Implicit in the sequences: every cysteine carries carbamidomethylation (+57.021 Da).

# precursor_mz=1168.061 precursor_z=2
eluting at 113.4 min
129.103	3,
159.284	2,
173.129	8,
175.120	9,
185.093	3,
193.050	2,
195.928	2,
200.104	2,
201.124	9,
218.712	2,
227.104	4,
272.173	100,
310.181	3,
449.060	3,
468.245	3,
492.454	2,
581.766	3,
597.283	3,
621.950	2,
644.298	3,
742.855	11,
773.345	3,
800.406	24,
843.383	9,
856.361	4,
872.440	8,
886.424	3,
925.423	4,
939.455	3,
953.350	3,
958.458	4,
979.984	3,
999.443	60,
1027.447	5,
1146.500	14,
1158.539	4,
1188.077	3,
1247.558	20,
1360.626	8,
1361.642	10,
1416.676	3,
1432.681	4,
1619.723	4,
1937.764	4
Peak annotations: 173.129 (a2), 175.120 (y1), 200.104 (internal-AQ), 201.124 (b2), 227.104 (internal-PE), 272.173 (y2), 644.298 (y5), 773.345 (y6), 886.424 (b10-H2O), 958.458 (b11-NH3), 999.443 (y8), 1146.500 (y9), 1247.558 (y10), 1360.626 (y11)
Putative peptide: SLAQGTGTTSAITFPEEQEDPR, fairly confident, 90%
Bond coverage: 9 of 21
Protein match: Protein PRRC1 (PRRC1, Q96M27)
Location: 179-200

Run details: Source species: Homo sapiens. Recorded for this sample: method: Q Exactive, LC-MS/MS. Dissociation method: HCD.